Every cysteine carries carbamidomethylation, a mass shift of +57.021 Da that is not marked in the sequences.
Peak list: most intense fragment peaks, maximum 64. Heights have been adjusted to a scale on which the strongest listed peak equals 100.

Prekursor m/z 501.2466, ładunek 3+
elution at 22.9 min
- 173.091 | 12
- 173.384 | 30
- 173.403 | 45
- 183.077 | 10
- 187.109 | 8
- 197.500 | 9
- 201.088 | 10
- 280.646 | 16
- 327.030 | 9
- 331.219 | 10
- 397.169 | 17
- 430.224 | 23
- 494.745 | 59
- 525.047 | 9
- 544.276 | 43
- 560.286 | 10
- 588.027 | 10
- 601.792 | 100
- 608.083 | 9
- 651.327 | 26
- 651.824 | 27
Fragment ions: 331.219 y2, 560.286 y5, 280.646 y5^2+, 430.224 y8^2+, 494.745 y9^2+, 544.276 y10^2+, 601.792 y11^2+, 651.327 y12^2+, 201.088 b2, 183.077 b2-18, 397.169 b4-18, 173.091 a2, 651.824 y12^2+ isotope
Leading candidate: EAVDVQ[Deamidated]IADGGDRR
ID confidence: 99%
PTMs: deamidation on Q6
Molecular formula: C60H100N20O25
Calculated monoisotopic mass: 1500.7168 Da
Bond coverage: 7 of 13
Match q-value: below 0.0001
Organism: Ferrimicrobium acidiphilum
Stretches of unproven order: E1-A2, I7-D9, G10-D12

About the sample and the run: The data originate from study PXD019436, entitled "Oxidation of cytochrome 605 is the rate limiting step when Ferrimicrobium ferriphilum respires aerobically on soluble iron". Species of origin: Ferrimicrobium acidiphilum DSM 19497. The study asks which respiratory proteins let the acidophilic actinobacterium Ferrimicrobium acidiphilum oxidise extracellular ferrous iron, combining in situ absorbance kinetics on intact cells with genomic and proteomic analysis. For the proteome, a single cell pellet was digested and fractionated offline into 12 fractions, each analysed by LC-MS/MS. The sample: run type: fraction series; strain: DSM 19497; material: cells; fraction: basic reverse phase fraction 12. Digestion of the proteins employed trypsin. Peptides were fragmented with HCD and the spectra were recorded on Orbitrap Fusion.